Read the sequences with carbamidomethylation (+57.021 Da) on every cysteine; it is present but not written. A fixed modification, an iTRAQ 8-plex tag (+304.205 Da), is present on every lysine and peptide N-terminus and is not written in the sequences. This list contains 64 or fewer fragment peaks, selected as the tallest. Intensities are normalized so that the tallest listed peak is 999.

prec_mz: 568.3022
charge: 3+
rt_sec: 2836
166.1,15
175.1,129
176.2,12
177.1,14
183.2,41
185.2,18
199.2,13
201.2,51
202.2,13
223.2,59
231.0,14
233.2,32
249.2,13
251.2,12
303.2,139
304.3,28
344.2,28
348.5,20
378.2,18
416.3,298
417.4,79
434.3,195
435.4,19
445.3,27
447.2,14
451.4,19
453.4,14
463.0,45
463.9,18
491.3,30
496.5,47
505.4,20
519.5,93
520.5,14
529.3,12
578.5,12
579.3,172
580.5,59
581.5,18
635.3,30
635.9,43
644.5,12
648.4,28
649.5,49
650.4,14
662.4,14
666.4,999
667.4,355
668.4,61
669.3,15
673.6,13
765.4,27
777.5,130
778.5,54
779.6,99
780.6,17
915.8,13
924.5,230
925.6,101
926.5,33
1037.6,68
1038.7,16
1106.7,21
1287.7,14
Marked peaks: 175.1 = y1 +R | 303.2 = y2 +Q | 416.3 = y3 +L | 579.3 = y4 +Y | 666.4 = y5 +S | 779.6 = y6 +I | 434.3 = b1 +E | 777.5 = b4 +LN(+0.98)D | 924.5 = b5 +F | 463.0 = b5 2+ | 1037.6 = b6 +I | 1287.7 = b8 +SY | 648.4 = y5-H2O | 1106.7 = b7-H2O | 519.5 = b6 2+ or a2 | 417.4 = y3 M+1 | 435.4 = b1 M+1 | 580.5 = y4 M+1 | 667.4 = y5 M+1 | 778.5 = b4 M+1 | 780.6 = y6 M+1 | 925.6 = b5 M+1 | 1038.7 = b6 M+1
Interpretation: ELN(+0.98)DFISYLQR (near certain, 98%)
Formula: C70[13C]7H119N18[15N]O24 | Precursor mass error: -1.9 ppm | From protein: Protein disulfide-isomerase A3 (Pdia3, P11598) | Measured neutral mass: 1701.885 Da

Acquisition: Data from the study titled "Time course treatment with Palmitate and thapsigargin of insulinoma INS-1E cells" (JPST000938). Taxon: Rattus rattus. Sample conditions: material: INS-1E insulinoma cells; strain: INS-1E. Protease for the digest: trypsin. These are CID spectra acquired on LTQ Orbitrap Velos. Fragments were measured at unit resolution, so match them within 0.5 m/z.